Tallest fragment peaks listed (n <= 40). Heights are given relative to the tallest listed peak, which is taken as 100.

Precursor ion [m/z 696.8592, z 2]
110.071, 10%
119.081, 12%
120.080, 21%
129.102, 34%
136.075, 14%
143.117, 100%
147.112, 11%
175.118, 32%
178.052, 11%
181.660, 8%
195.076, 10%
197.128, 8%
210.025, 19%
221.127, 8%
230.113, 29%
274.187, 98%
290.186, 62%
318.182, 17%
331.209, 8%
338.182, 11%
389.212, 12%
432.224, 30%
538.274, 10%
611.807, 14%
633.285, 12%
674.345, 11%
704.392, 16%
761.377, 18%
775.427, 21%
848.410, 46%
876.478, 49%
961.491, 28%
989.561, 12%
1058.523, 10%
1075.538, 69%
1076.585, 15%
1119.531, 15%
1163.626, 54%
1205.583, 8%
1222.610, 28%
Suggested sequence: [Carbamidomethyl]-LFNLSKEDDVR (low)
Precursor neutral mass: 1391.704 Da
Peak assignments: {"y1+ +R": 175.12, "y2+ +V": 274.19, "y3+ +D": 389.21, "y5+ +ED": 633.29, "y6+ +K": 761.38, "y7+ +S": 848.41, "y8+ +L": 961.49, "y9+ +N": 1075.54, "y9++": 538.27, "y10+ +F": 1222.61, "y10++": 611.81, "b2+ +[Carbamidomethyl]-LF": 318.18, "b3+ +N": 432.22, "b9+": 1119.53, "y9-NH3+": 1058.52, "y10-NH3+": 1205.58, "a1+": 143.12, "a2+": 290.19, "imm. F": 120.08}

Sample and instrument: Taxonomy: Mus musculus. Experimental condition: material: keratinocytes; genotype: Cre-inducible TurboID-MAP3K1 transgenic. Proteolytic enzyme: trypsin. Setup: Orbitrap Eclipse, HCD.